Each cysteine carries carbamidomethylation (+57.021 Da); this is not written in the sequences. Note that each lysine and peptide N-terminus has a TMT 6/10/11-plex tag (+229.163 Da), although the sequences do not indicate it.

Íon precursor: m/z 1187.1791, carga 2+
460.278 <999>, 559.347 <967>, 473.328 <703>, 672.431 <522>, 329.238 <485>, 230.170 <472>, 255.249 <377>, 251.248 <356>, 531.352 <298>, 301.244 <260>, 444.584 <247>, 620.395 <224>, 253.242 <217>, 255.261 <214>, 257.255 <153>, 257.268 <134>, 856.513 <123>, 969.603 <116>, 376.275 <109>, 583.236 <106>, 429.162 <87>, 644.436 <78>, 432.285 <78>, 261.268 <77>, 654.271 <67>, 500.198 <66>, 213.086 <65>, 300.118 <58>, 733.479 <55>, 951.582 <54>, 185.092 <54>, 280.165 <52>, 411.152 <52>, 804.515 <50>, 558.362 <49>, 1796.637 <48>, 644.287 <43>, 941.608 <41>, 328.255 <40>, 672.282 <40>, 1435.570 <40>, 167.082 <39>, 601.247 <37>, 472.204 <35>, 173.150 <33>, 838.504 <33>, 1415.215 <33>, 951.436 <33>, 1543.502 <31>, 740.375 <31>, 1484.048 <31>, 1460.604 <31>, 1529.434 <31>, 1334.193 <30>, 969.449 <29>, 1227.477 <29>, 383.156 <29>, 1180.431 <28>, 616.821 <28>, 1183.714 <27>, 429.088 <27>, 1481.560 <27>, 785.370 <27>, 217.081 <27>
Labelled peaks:
| m/z | ion |
|---|---|
| 167.082 | internal-PS-H2O |
| 185.092 | internal-PS |
| 213.086 | internal-PD |
| 217.081 | internal-SE |
| 230.170 | intact tag |
| 300.118 | internal-PDS |
| 301.244 | a1 |
| 329.238 | b1 |
| 376.275 | y1 |
| 429.162 | internal-PDSE |
| 432.285 | a2 |
| 460.278 | b2 |
| 473.328 | y2 |
| 500.198 | internal-PDSEA |
| 531.352 | a3 |
| 559.347 | b3 |
| 601.247 | internal-PDSEAT |
| 620.395 | y3 |
| 644.436 | a4 |
| 672.431 | b4 |
| 733.479 | y4 |
| 804.515 | y5 |
| 838.504 | b6-H2O |
| 856.513 | b6 |
| 941.608 | a7 |
| 951.582 | b7-H2O |
| 969.603 | b7 |
Interpretation: VMVIPSLPDSEATALFPK (firm, 99%)
Chemical formula: C104[13C]8H183N21[15N]2O30S
Intensity explained: 68%
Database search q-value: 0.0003
Source protein: Peroxiredoxin-6 (A0A3Q2E494)
Neutral mass: 2372.344 Da

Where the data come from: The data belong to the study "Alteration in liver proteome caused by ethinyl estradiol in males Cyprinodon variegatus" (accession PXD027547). Biological source: Cyprinodon variegatus. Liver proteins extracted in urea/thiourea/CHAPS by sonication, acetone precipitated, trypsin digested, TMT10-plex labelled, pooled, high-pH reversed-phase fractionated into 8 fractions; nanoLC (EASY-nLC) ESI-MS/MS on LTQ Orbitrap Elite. Sample details: run type: fraction series; material: liver; sex: male; TMT mix: 5 ethinyl estradiol 100 ng/L pools and 5 solvent control (DMSO) pools; time: 7 days exposure. Cleaved with trypsin. These spectra were measured on LTQ Orbitrap Elite.